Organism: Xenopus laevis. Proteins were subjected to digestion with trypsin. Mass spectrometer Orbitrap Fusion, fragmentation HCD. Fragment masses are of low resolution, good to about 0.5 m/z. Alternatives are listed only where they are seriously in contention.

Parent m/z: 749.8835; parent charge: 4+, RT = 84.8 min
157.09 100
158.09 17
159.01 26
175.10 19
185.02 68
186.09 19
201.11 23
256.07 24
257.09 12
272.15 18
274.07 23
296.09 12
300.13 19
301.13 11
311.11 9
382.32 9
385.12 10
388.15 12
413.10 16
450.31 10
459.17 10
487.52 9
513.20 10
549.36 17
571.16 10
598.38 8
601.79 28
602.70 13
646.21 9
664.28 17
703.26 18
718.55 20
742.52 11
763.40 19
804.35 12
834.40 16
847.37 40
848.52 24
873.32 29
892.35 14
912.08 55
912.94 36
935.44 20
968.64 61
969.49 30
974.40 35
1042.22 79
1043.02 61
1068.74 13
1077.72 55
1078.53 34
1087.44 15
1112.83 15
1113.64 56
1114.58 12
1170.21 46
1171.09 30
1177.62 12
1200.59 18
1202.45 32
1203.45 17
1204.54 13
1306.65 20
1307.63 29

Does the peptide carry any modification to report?
The answer is no.

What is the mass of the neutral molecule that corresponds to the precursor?
The expression (m/z − 1.00728) × 4 evaluates to 2995.505 Da.

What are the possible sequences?
ALAESWNAAFLESTAKENQTAVDVFKR [0.99]

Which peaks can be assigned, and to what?
157.09 [a2]; 159.01 [Imm-W]; 175.10 [y1]; 185.02 [b2]; 256.07 [b3]; 382.32 [y6^2+]; 385.12 [b4]; 450.31 [y3]; 549.36 [y4]; 646.21 [y17^3+ or y5-18]; 664.28 [y5]; 742.52 [y20^3+]; 763.40 [y6]; 804.35 [y14^2+]; 834.40 [y7]; 847.37 [y15^2+]; 912.08 [y16^2+]; 935.44 [y8]; 968.64 [y17^2+]; 1042.22 [y18^2+]; 1077.72 [y19^2+]; 1170.21 [y21^2+]; 1177.62 [y10]; 1306.65 [y11 or y23^2+]